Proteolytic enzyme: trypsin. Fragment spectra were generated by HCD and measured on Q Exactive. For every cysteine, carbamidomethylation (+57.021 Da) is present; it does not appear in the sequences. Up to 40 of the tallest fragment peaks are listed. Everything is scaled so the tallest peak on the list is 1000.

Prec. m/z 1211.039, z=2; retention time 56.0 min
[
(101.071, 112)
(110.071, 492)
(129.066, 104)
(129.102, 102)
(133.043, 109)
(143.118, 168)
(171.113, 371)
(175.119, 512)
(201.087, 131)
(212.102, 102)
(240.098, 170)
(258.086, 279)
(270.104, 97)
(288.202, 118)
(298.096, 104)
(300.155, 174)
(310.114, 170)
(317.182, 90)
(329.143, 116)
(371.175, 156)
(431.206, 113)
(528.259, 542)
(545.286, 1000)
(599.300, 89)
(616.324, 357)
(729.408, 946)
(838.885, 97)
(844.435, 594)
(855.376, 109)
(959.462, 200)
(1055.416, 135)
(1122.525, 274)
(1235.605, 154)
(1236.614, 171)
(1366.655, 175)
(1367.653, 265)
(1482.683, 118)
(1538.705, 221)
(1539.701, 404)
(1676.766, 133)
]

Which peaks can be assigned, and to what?
545.29 -> y4; 729.41 -> y6; 844.44 -> y7; 528.26 -> y4-NH3; 175.12 -> y1; 110.07 -> imm(H); 1539.70 -> y13 iso1; 171.11 -> b2; 616.32 -> y5; 1122.53 -> y9; 1367.65 -> y11 iso1; 1538.71 -> y13; 959.46 -> y8; 1366.66 -> y11; 300.16 -> b3; 1236.61 -> y10 iso1; 310.11 -> int HGD; 143.12 -> a2; 371.18 -> int PCL; 1235.61 -> y10; 1055.42 -> b10; 201.09 -> int AE; 288.20 -> y2; 329.14 -> int AEQ; 431.21 -> y3-NH3; 101.07 -> imm(Q); 133.04 -> imm(C(cam)); 298.10 -> int CH; 270.10 -> int CH-CO; 599.30 -> y5-NH3

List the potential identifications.
VAEQTGCHGDMLYDDLAPCLR 0.99

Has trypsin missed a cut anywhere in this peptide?
No missed cleavages.

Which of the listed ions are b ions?
b2, b3 and b10.

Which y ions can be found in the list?
y1, y2, y4, y5, y6, y7, y8, y9, y10, y11 and y13.

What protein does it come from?
Neuroligin (Nlg2, Q6NR70), residues 446 to 466.